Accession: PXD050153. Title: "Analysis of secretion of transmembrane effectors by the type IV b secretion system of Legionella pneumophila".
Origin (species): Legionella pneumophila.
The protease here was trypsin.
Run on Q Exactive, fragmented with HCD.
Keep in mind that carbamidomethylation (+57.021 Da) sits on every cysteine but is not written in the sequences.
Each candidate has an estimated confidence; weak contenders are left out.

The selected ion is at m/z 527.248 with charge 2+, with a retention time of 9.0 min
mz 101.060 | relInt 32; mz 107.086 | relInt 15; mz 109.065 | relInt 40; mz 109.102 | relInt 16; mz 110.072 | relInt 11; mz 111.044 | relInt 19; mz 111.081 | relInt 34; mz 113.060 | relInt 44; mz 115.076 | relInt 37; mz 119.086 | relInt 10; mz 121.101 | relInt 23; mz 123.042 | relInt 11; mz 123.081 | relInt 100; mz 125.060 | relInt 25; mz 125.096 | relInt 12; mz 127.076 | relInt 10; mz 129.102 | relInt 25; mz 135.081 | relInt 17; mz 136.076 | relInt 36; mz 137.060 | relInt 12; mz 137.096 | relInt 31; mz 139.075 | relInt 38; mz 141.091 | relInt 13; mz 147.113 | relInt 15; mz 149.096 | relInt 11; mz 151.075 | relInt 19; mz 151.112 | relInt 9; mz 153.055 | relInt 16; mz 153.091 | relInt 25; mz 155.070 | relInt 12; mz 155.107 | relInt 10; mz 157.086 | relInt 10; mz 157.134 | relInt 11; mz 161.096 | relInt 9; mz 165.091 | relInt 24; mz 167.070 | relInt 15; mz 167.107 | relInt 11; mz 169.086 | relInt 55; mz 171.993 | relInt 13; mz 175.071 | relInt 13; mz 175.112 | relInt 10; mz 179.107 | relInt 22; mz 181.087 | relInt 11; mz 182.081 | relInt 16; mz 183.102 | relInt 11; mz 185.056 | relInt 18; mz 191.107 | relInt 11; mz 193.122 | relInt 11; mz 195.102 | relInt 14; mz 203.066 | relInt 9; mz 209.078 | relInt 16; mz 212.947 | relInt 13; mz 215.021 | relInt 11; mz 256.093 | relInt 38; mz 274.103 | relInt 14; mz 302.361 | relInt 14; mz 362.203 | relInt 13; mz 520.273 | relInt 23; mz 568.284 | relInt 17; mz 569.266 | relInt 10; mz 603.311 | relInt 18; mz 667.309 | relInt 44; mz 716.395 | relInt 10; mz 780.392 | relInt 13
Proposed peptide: DSAIM(ox)SASQK
Conf.: very high
Runners-up: none in contention
Modifications: oxidation on M5 | Monoisotopic mass: 1052.4808 Da | Share of listed intensity explained: 20% | Bond coverage: 6 of 9 | Source protein: OmpH family outer membrane protein (skp, A0A128SPV2) | Residues: 77-86 | Organism: Legionella pneumophila | Measured neutral mass: 1052.481 Da | Residues the ladder does not order: D1-S2, S6-A7, S8-Q9
Assigned peaks:
667.309,y6
256.093,b3-H2O
129.102,y1-H2O
520.273,y5
185.056,b2-H2O
603.311,y6-CH4SO
147.113,y1
274.103,b3
175.071,a2
780.392,y7
362.203,y3
716.395,y7-CH4SO
203.066,b2